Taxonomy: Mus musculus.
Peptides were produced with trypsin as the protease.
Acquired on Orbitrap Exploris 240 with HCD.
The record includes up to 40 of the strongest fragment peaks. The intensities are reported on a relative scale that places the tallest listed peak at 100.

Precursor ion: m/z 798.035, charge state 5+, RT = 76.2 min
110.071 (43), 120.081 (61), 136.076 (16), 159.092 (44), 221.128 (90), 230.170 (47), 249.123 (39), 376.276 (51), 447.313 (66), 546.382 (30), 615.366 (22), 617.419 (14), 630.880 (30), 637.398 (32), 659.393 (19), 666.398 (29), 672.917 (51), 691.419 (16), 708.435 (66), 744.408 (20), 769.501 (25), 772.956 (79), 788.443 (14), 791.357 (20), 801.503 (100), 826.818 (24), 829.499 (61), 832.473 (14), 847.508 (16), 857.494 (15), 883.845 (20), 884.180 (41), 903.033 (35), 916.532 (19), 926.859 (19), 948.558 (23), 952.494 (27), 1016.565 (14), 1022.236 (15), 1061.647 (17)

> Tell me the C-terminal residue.
Lysine (K).

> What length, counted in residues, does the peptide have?
30 residues in total.

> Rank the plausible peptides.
{"TFTTQETITNAETAK[+229.1629]EWFLEAAK[+229.1629]DPSAVAK[+229.1629]": "99%"}

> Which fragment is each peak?
120.081: immonium F
159.092: immonium W
221.128: a2
230.170: tag ion
249.123: b2
376.276: y1
447.313: y2
546.382: y3
615.366: AAK[+229.1629]D internal
617.419: y4
637.398: y8^2
659.393: ETAK[+229.1629] internal
672.917: y9^2
708.435: y10^2
772.956: y11^2
791.357: b7-18
801.503: y6
829.499: y12^2
883.845: y18^3
884.180: y18^3 13C
903.033: y13^2
916.532: y7
926.859: y19^3
1022.236: y22^3

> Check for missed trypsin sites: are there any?
Yes: after K15 and K23 (2 in all).

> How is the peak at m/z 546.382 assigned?
Assignment for m/z 546.382: y3, i.e. the last 3 residues (VAK), charge 1+.